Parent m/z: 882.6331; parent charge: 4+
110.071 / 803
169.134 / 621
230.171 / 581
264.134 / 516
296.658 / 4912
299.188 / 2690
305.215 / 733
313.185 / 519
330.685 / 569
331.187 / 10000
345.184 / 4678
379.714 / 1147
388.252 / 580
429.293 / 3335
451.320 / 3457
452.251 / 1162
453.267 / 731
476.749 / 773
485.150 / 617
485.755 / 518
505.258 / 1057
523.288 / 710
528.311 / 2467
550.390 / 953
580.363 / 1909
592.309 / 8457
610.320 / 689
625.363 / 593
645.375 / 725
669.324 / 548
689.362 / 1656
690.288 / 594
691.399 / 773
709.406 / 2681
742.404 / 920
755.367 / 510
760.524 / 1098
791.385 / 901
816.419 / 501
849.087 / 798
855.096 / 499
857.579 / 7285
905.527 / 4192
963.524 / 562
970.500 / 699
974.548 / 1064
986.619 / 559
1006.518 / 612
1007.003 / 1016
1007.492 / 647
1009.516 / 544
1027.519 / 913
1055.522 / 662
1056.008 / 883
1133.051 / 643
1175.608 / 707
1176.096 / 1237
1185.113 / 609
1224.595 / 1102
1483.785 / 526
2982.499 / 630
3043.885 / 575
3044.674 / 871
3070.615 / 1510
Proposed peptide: [+304.2071]-M[+15.9949]AS[+79.9663]PPPSGPPS[+79.9663]AAHT[+79.9663]PFHQS[+79.9663]PVEEK[+304.2071]
P(correct): 0.99
Molecular formula: C130[13C]14H225N33[15N]4O55P4S; Precursor error: +1.8 ppm; Protein: Microtubule-associated protein 1A (Map1a, Q9QYR6); Location: 989-1013; Species: Mus musculus; Neutral mass: 3526.503 Da; Order not shown by the fragments: P4-T15, P16-F17, H18-S20, P21-V22
Peak identities: y1 +K[+304.2071] at 451.320, y2 +E at 580.363, y3 +E at 709.406, y5 +PV at 905.527, y5(2+) at 453.267, y8(2+) +HQS[+79.9663] at 669.324, y10(2+) +PF at 791.385, b1 +[+304.2071]-M[+15.9949] at 452.251, b2 +A at 523.288, b3 +S[+79.9663] at 690.288, y3-H2O at 691.399, y6-H3PO4 at 974.548, y10-H3PO4 at 1483.785, y10-H3PO4(2+) at 742.404, b3-H3PO4 at 592.309, b4-H3PO4 at 689.362, b7-H3PO4 at 970.500, b8-H3PO4 at 1027.519, H immonium at 110.071, tag ion at 305.215

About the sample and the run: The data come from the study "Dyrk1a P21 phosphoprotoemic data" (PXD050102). Organism(s): Mus musculus. The study characterises knock-in mice carrying a human autism-linked Dyrk1a frameshift mutation (I48K) and tests whether early chronic lithium treatment rescues their phenotypes. Whole-brain phospho-proteomes were compared between wild-type and mutant mice, vehicle- or lithium-treated, at postnatal day 21. Only two fraction runs are deposited, so each run likely holds several conditions. The sample: material: whole brain; time: postnatal day 21; extract: phosphopeptide immunoaffinity enrichment. Proteins were cut into peptides with trypsin. The instrument in this experiment was Orbitrap Fusion; ions were fragmented by HCD.